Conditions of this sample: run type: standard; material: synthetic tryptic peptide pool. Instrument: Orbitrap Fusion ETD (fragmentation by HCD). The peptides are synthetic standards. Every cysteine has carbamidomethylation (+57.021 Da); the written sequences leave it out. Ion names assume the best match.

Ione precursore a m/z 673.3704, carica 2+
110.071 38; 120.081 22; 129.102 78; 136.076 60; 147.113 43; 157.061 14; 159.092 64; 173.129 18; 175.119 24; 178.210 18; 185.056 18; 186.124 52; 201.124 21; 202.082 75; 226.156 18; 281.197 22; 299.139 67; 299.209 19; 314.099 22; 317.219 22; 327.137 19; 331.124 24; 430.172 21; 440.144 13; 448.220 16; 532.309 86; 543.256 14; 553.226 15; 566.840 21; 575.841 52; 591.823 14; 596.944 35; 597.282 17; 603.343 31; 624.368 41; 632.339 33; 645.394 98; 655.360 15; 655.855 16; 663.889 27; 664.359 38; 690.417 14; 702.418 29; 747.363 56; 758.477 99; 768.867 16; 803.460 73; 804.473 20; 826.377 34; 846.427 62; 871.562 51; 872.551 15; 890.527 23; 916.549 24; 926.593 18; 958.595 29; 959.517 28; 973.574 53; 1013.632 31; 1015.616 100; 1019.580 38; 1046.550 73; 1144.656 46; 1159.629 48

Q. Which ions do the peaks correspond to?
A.
ion	m/z
y1 +K	147.113
y3 +GL	317.219
y5 +SQ	532.309
y6 +I	645.394
y7 +L	758.477
y8 +L	871.562
y9 +S	958.595
y10 +G	1015.616
y11 +E	1144.656
b2 +SN	202.082
b3 +E	331.124
y1-H2O	129.102
y3-H2O	299.209
b2-NH3	185.056
b3-NH3	314.099
prec-H2O++	664.359
y8 isotope	872.551

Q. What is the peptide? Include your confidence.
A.
  SNEGSLLISQGLK	0.99

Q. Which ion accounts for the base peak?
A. At m/z 1015.616 the ion is y10, which denotes the last 10 residues (GSLLISQGLK), charge 1+.